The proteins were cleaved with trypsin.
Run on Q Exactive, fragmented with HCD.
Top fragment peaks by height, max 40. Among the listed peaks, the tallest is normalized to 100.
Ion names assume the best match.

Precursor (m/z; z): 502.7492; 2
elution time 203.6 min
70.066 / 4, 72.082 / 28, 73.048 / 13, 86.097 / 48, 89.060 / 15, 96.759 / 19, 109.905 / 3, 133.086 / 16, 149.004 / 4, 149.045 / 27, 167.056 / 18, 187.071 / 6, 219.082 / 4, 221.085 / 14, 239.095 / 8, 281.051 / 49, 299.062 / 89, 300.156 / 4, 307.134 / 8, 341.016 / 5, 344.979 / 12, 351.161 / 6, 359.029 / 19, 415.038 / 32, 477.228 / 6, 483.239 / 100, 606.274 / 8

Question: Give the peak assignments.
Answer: 72.082 Imm-V; 86.097 Imm-L/I; 187.071 b(2); 300.156 b(3); 477.228 y(4); 606.274 y(5)

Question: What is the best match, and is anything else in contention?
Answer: EGIVEDSQK
Estimated confidence: very high, 99%
Runners-up: none close

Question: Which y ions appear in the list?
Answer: y4 and y5.